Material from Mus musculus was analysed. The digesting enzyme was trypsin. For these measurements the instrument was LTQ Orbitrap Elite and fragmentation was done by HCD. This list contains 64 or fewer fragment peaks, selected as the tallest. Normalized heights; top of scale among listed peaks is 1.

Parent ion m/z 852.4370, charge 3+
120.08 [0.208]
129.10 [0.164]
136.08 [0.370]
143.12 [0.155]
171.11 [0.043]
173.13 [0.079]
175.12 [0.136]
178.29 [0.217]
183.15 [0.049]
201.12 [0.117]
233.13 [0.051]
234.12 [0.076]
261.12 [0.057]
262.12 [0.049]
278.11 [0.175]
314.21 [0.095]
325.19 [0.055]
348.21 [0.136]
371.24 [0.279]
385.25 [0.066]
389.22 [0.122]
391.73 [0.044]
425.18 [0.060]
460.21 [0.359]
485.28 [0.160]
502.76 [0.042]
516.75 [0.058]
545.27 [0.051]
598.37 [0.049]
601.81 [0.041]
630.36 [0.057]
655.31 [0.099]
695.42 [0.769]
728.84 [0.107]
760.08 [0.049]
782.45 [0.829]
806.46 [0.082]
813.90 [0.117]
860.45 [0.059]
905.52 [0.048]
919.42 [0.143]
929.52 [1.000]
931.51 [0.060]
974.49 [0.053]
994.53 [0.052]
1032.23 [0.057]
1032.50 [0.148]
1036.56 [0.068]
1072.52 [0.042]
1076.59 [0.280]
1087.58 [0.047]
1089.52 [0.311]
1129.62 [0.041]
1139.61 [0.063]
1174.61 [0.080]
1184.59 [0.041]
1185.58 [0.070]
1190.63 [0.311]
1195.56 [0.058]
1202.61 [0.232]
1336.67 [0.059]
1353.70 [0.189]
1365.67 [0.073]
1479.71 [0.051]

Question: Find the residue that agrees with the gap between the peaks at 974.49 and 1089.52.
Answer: Subtraction gives 115.03, which matches the residue mass of aspartate (D) (115.03).

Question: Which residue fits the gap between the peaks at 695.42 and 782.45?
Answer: The gap equals 87.03 and corresponds to serine (S), which has a residue mass of 87.03.

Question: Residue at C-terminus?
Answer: Arginine, i.e. R.

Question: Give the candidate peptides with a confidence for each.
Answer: GLPYKATENDIYNFFSPLNPVR (0.99)

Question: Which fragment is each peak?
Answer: 120.08 [immonium F], 136.08 [immonium Y], 143.12 [a2], 171.11 [b2], 175.12 [y1], 233.13 [internal PY-28], 234.12 [internal NF-28], 261.12 [internal PY], 262.12 [internal NF], 278.11 [internal YN], 325.19 [internal PLN], 348.21 [y6^2], 371.24 [y3], 389.22 [internal PYK], 391.73 [y7^2], 425.18 [internal YNF], 485.28 [y4], 545.27 [b10^2], 598.37 [y5], 601.81 [b11^2], 630.36 [b6], 695.42 [y6], 782.45 [y7], 813.90 [b14^2], 860.45 [b8], 929.52 [y8], 974.49 [b9], 1076.59 [y9], 1089.52 [b10], 1174.61 [a11], 1184.59 [b11-18], 1185.58 [b11-17], 1190.63 [y10], 1202.61 [b11], 1336.67 [y11-17], 1353.70 [y11], 1365.67 [b12], 1479.71 [b13]

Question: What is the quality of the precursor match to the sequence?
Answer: The deviation from the calculated m/z of 852.4358 is +1.4 ppm.

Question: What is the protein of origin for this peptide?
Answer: Heterogeneous nuclear ribonucleoprotein F (Hnrnpf, Q9Z2X1), residues 295 to 316.

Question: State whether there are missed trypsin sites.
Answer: 1 (after K5).

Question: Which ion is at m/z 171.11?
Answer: The ion b2 gives the peak at m/z 171.11; it corresponds to the first 2 residues (GL), charge 1+.